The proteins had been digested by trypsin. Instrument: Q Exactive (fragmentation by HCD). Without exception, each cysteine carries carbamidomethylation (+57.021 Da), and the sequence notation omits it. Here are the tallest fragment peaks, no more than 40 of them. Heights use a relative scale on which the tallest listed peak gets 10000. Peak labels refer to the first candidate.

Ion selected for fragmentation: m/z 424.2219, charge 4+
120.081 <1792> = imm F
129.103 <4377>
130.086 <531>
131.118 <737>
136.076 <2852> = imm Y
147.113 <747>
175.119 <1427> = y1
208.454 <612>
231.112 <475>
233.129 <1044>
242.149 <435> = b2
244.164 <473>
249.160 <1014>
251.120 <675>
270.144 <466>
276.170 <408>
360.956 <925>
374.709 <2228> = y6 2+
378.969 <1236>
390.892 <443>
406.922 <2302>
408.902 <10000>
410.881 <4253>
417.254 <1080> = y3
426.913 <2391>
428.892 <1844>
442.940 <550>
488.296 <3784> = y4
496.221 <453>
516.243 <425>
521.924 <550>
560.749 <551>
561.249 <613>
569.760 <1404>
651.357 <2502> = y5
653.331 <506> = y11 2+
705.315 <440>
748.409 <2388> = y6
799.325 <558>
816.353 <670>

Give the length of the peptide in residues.
Its length is 14 residues.

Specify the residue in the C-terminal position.
Arginine [R].

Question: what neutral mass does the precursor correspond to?
Subtract 1.00728 from the m/z and multiply the result by 4: 1692.858 Da.

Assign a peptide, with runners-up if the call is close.
#1 IQFKEGENPYANKR - 99%

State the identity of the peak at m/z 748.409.
What appears at m/z 748.409 is y6, namely the last 6 residues (PYANKR), charge 1+.

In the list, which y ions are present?
y1, y3, y4, y5, y6 and y11.